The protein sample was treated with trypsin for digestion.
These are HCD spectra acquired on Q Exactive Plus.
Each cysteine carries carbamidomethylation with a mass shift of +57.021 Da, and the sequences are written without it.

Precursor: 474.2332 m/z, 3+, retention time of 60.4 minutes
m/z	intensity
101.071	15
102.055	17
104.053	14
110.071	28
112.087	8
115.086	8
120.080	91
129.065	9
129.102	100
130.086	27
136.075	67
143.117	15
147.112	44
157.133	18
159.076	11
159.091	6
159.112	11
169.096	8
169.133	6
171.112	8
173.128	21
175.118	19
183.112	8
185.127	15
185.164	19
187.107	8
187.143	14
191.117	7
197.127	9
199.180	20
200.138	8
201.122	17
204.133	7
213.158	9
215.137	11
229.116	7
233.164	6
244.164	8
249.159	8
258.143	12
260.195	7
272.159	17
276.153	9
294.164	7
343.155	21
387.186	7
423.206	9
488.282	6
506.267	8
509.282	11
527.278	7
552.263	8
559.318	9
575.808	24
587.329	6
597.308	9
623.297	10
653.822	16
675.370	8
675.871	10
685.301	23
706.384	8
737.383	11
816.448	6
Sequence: RHQ(deam)FDLAFEEK, probability 0.99
Monoisotopic mass: 1419.6783 Da
Mass error: -0.4 ppm
Share of listed intensity explained: 42%
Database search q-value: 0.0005
Precursor neutral mass: 1419.678 Da
Stretches of unproven order: R1-H2, F4-D5, F8-E9
Assigned peaks: 102.055 = Imm-E, 110.071 = Imm-H, 112.087 = Imm-R-NH3, 120.080 = Imm-F, 129.102 = y(1)-H2O+, 130.086 = y(1)-NH3+, 147.112 = y(1)+, 258.143 = y(2)-H2O+, 276.153 = y(2)+, 294.164 = b(2)+, 343.155 = b(5)++, 387.186 = y(3)-H2O+, 423.206 = b(3)+, 552.263 = y(4)+, 623.297 = y(5)+, 685.301 = b(5)+